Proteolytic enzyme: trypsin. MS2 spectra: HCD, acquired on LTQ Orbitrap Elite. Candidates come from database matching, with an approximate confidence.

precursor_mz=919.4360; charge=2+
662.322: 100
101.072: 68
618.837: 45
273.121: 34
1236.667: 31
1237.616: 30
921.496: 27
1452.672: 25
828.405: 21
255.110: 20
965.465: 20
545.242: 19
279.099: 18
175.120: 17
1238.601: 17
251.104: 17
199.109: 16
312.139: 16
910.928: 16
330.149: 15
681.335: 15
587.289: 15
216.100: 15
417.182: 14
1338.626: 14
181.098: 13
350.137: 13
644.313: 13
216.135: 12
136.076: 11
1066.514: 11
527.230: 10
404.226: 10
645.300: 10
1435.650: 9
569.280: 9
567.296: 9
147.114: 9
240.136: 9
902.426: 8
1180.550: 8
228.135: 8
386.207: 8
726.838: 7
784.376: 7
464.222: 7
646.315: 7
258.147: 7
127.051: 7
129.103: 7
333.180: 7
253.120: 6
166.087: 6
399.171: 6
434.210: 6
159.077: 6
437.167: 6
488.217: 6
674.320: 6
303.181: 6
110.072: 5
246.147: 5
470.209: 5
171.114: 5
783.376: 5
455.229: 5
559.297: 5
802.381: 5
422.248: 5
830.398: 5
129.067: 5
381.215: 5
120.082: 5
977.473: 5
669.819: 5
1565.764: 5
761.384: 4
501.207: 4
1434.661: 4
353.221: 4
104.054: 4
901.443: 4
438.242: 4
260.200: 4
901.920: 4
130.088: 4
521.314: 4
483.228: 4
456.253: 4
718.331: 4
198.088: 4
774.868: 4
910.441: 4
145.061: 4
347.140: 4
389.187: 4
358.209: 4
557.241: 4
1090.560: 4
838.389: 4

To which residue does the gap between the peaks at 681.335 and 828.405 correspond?
Gap of 147.070 observed, consistent with residue mass 147.068 for phenylalanine (F).

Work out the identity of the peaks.
175.12 y1, 303.18 y2, 404.23 y3, 567.30 y4, 681.34 y5, 828.41 y6, 965.47 y7, 1066.51 y8, 1180.55 y9, 1338.63 y11, 669.82 y11++, 1452.67 y12, 726.84 y12++, 1565.76 y13, 783.38 y13++, 145.06 b2, 273.12 b3, 386.21 b4, 1434.66 b13, 1435.65 y12-NH3, 718.33 y12-NH3++, 774.87 y13-NH3++, 127.05 b2-H2O, 255.11 b3-H2O, 483.23 b5-NH3, 358.21 a4, 910.44 prec-H2O++, 910.93 prec-NH3++, 101.07 Q immonium, 110.07 H immonium, 120.08 F immonium, 136.08 Y immonium

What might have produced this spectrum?
  GSQINTGNTHFNYTQR: 99%

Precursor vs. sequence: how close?
Computed m/z 919.4324, giving +3.9 ppm error.

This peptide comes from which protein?
Aldehyde dehydrogenase (NAD(P)(+)) (ALD5, A0A1D8PGT5), residues 142 to 157.

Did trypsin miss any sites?
None were missed.

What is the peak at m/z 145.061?
What appears at m/z 145.061 is b2, namely the first 2 residues (GS), charge 1+.